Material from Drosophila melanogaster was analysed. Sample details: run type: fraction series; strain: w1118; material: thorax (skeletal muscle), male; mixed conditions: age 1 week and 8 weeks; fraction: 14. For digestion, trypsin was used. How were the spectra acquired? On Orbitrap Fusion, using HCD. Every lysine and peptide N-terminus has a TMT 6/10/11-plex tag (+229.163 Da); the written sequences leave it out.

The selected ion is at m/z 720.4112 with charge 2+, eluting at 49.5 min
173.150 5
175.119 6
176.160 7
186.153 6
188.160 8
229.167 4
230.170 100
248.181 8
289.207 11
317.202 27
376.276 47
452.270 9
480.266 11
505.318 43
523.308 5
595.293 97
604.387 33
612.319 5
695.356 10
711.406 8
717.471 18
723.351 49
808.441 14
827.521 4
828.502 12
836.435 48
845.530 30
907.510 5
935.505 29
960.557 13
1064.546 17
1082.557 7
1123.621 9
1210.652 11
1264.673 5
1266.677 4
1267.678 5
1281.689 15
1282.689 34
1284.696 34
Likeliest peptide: SYDQLVEK [99%]
Modified residues: only the fixed ones
Share of listed intensity explained: 79%
Backbone bonds with an ion: 7 of 7
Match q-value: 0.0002
Protein match: E3 ubiquitin-protein ligase Su(dx) (Su(dx), Q9Y0H4)
Residues: 928-935
Organism: Drosophila melanogaster
Peak assignments: 230.170 (whole tag), 289.207 (a1), 317.202 (b1), 376.276 (y1), 452.270 (a2), 480.266 (b2), 505.318 (y2), 595.293 (b3), 604.387 (y3), 695.356 (a4), 711.406 (precursor-H2O(2+)), 717.471 (y4), 723.351 (b4), 808.441 (a5), 827.521 (y5-H2O), 828.502 (y5-NH3), 836.435 (b5), 845.530 (y5), 907.510 (a6), 935.505 (b6), 960.557 (y6), 1064.546 (b7), 1123.621 (y7)